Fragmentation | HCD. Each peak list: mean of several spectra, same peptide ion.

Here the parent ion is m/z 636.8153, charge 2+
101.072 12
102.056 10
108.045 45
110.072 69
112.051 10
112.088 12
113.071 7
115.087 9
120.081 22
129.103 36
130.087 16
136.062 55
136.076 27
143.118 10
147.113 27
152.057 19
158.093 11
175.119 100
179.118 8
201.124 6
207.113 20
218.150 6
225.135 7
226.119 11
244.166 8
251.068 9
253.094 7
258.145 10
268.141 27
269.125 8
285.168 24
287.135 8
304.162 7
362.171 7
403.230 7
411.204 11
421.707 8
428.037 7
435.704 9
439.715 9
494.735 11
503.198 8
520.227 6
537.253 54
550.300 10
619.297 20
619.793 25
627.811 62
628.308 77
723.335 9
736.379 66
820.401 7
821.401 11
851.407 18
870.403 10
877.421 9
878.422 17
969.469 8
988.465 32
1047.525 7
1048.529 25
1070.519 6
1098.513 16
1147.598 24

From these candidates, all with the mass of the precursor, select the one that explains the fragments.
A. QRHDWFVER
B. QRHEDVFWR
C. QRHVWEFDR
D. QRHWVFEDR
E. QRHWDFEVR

Option A. Matched b and y ion counts: 16 for A, 7 for B, 6 for C, 6 for D and 12 for E.

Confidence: high
Annotation: 175.12 (y_1); 628.31 (prec-NH3 2+); 110.07 (immonium H); 736.38 (y_5); 627.81 (prec-H2O 2+); 537.25 (b_4); 988.47 (y_7); 268.14 (b_2-NH3); 285.17 (b_2); 120.08 (immonium F); 851.41 (y_6); 1098.51 (b_8); 112.09 (immonium R-NH3); 101.07 (a_1); 158.09 (y_1-NH3); 494.74 (y_7 2+); 102.06 (immonium E); 550.30 (y_4); 870.40 (b_6); 723.34 (b_5); 435.70 (b_6 2+); 287.14 (y_2-NH3); 969.47 (b_7); 253.09 (int. HD); 304.16 (y_2); 362.17 (b_5 2+); 403.23 (y_3); 1070.52 (a_8); 520.23 (b_4-NH3)